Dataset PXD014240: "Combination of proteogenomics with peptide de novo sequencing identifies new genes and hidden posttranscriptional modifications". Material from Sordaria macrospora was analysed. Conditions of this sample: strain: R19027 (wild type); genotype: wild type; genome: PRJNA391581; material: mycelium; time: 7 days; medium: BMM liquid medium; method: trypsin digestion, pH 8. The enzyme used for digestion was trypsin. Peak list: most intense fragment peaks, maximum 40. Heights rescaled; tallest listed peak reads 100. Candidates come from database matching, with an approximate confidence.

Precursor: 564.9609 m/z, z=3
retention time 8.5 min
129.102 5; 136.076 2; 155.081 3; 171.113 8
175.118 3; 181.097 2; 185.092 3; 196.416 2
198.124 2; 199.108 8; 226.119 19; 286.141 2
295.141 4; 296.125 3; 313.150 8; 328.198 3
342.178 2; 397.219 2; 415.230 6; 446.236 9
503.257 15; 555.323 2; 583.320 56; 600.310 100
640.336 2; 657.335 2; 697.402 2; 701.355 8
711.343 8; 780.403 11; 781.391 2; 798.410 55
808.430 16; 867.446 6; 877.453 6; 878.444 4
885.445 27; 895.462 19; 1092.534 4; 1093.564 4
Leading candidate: KAQSPAPQSPTPGP[Oxidation]ASR, 0.70
Identified fragments: internal-PG = 155.081, internal-PT-CO = 171.113, y1 = 175.118, internal-PT-H2O = 181.097, internal-SP = 185.092, internal-PQ-CO = 198.124, internal-PT = 199.108, internal-PQ = 226.119, internal-SPT = 286.141, internal-QSP-H2O = 295.141, internal-QSP = 313.150, b3 = 328.198, y7-H2O(2+) = 342.178, b4-H2O = 397.219, b4 = 415.230, y4 = 446.236, y5 = 503.257, a6 = 555.323, b6 = 583.320, y6 = 600.310, y7 = 701.355, y8-H2O = 780.403, y8-NH3 = 781.391, y8 = 798.410, b8 = 808.430, b9-H2O = 877.453, b9-NH3 = 878.444, y9 = 885.445, b9 = 895.462, y11-H2O = 1092.534, b11 = 1093.564